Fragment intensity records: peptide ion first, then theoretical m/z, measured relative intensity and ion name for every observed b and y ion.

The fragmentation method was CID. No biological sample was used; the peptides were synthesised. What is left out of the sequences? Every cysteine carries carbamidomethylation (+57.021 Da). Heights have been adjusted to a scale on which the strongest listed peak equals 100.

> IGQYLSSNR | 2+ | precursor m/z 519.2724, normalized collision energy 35
171.113	3	b2+
175.119	1	y1+
289.162	7	y2+
376.194	26	y3+
434.220	37	y7++
462.235	25	b4+
463.226	100	y4+
575.319	32	b5+
576.310	71	y5+
662.351	6	b6+
739.373	67	y6+
749.383	1	b7+
867.432	6	y7+
924.453	18	y8+

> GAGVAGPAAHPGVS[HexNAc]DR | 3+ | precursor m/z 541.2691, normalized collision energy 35
186.087	2	b3+
285.156	8	b4+
356.193	8	b5+
413.214	2	b6+
605.297	5	y10++
633.807	28	y11++
669.326	100	y12++
747.371	4	y14++

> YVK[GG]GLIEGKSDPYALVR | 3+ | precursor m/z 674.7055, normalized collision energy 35
229.658	5	y4++
253.142	3	b3++
263.139	10	b2+
274.187	3	y2+
281.653	2	b4++
311.190	1	y5++
338.195	2	b5++
359.716	17	y6++
387.271	7	y3+
394.737	12	b6++
417.229	3	y7++
458.309	10	y4+
459.258	6	b7++
487.769	5	b8++
505.277	41	b3+
524.793	41	y9++
551.816	8	b9++
553.304	32	y10++
562.298	5	b4+
595.332	15	b10++
617.825	29	y11++
621.372	13	y5+
652.846	69	b11++
675.382	2	b5+
701.372	5	b12++
718.425	91	y6+
730.909	28	y13++
759.420	97	y14++
782.904	6	b13++
788.466	16	b6+
818.422	5	b14++
833.452	15	y7+
874.965	7	b15++
880.489	100	y15++
917.509	17	b7+
920.484	27	y8+
924.499	7	b16++
930.023	10	y16++
974.531	5	b8+
1048.579	3	y9+
1102.625	3	b9+
1105.600	4	y10+
1234.643	2	y11+
1304.684	6	b11+

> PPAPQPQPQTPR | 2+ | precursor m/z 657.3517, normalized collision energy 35
195.113	5	b2+
266.150	19	b3+
272.172	5	y2+
363.203	2	b4+
373.219	2	y3+
412.225	5	y7++
491.261	18	b5+
524.780	32	y9++
560.299	14	y10++
588.314	2	b6+
598.331	29	y5+
608.825	24	y11++
716.373	13	b7+
726.389	2	y6+
823.442	100	y7+
941.484	4	b9+
951.501	6	y8+
1042.532	8	b10+
1048.553	84	y9+
1119.591	16	y10+
1139.584	1	b11+
1216.643	7	y11+

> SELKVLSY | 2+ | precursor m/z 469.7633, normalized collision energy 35
182.081	53	y1+
217.082	49	b2+
269.113	42	y2+
330.166	11	b3+
361.726	2	y6++
379.226	68	b7++
382.197	5	y3+
458.261	4	b4+
481.266	4	y4+
557.329	7	b5+
609.361	25	y5+
670.413	48	b6+
722.445	100	y6+
757.445	93	b7+

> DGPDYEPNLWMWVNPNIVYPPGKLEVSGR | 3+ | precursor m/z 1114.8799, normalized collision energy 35
520.298	11	y10++
548.199	2	b5+
601.830	3	y11++
660.367	3	y6+
677.241	8	b6+
813.454	9	y15++
845.484	1	y8+
870.476	11	y16++
920.010	7	y17++
942.537	2	y9+
1001.421	6	b9+
1013.049	17	y18++
1039.589	9	y10+
1078.570	21	y19++
1171.609	24	y20++
1187.500	4	b10+
1202.653	4	y11+
1228.151	2	y21++
1285.173	2	y22++
1301.721	4	y12+
1318.541	3	b11+
1333.699	100	y23++
1398.221	28	y24++
1414.805	1	y13+
1479.752	7	y25++
1504.620	2	b12+
1528.848	1	y14+
1537.266	2	y26++
1603.689	2	b13+
1717.732	2	b14+

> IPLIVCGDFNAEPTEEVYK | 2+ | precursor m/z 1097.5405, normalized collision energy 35
310.176	1	y2+
324.228	4	b3+
409.245	7	y3+
437.312	7	b4+
536.381	9	b5+
538.287	9	y4+
667.330	3	y5+
696.411	7	b6+
753.433	3	b7+
768.377	2	y6+
829.854	5	y14++
865.430	100	y7+
868.460	22	b8+
879.388	3	y15++
935.930	3	y16++
992.472	3	y17++
994.473	33	y8+
1015.528	14	b9+
1040.998	16	y18++
1065.510	49	y9+
1129.571	13	b10+
1179.553	24	y10+
1200.608	16	b11+
1326.621	34	y11+
1329.651	58	b12+
1426.703	2	b13+
1441.648	12	y12+
1498.670	38	y13+
1527.751	2	b14+
1656.794	5	b15+
1658.700	53	y14+
1757.769	35	y15+
1785.836	3	b16+
1870.853	8	y16+
1884.905	6	b17+
1983.937	3	y17+

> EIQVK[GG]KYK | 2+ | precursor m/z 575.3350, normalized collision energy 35
243.134	9	b2+
310.176	43	y2+
340.708	3	y4++
371.193	34	b3+
390.242	4	y5++
420.751	2	b6++
438.271	36	y3+
454.272	77	y6++
470.261	19	b4+
502.282	5	b7++
510.814	100	y7++
680.409	92	y4+
712.399	12	b5+
779.477	67	y5+
840.494	15	b6+
907.536	48	y6+
1003.557	33	b7+

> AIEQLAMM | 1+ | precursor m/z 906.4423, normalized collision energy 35
314.171	1	b3+
442.230	6	b4+
465.220	2	y4+
555.314	16	b5+
593.279	4	y5+
626.351	50	b6+
722.321	3	y6+
757.391	100	b7+

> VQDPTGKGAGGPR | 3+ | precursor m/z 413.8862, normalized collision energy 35
228.134	21	b2+
229.130	3	y5++
343.161	19	b3+
386.215	5	y4+
392.203	1	b8++
400.722	3	y9++
440.214	6	b4+
449.249	82	y10++
506.762	100	y11++
514.273	4	y6+
570.791	13	y12++

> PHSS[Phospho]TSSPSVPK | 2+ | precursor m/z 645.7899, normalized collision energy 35
235.119	27	b2+
244.166	39	y2+
322.151	2	b3+
343.234	3	y3+
401.719	9	y8++
430.266	3	y4+
474.677	2	b9++
524.211	1	b10++
527.319	22	y5+
528.734	5	y10++
572.737	6	b11++
590.197	2	b5+
597.264	100	y11++
614.351	14	y6+
677.229	1	b6+
701.383	11	y7+
764.261	6	b7+
802.430	11	y8+
1047.414	36	b10+
1056.461	16	y10+

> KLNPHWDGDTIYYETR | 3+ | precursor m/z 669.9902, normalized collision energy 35
276.167	12	y2+
284.640	3	y4++
295.674	1	b5++
356.229	4	b3+
366.172	3	y5++
388.714	6	b6++
405.209	8	y3+
446.227	13	b7++
453.282	1	b4+
473.237	2	y7++
474.738	5	b8++
530.751	2	y8++
532.251	26	b9++
559.262	2	y9++
568.273	44	y4+
582.775	25	b10++
590.341	19	b5+
616.775	17	y10++
639.317	36	b11++
709.815	7	y11++
720.849	31	b12++
731.336	100	y5+
776.420	3	b6+
778.344	14	y12++
802.381	12	b13++
826.871	23	y13++
844.420	20	y6+
866.902	24	b14++
883.892	13	y14++
891.447	3	b7+
917.426	5	b15++
940.434	26	y15++
945.468	19	y7+
1060.495	2	y8+
1063.496	3	b9+
1117.516	9	y9+
1164.543	4	b10+
1232.543	4	y10+
1277.627	3	b11+
1418.622	1	y11+

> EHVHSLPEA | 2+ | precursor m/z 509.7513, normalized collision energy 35
219.098	4	y2+
267.109	2	b2+
316.150	100	y3+
352.180	2	b6++
366.177	2	b3+
400.706	13	b7++
429.234	7	y4+
445.230	7	y8++
465.227	58	b8++
503.236	4	b4+
590.268	4	b5+
653.325	2	y6+
703.352	59	b6+
752.394	5	y7+
800.405	2	b7+
929.448	1	b8+

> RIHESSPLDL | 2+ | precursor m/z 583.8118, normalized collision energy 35
247.129	2	y2+
355.683	1	b6++
404.209	4	b7++
407.251	5	b3+
457.266	16	y4+
460.751	12	b8++
518.265	100	b9++
536.294	5	b4+
544.298	3	y5+
623.326	4	b5+
631.330	1	y6+
710.358	21	b6+
760.372	2	y7+
920.495	6	b8+
1035.522	2	b9+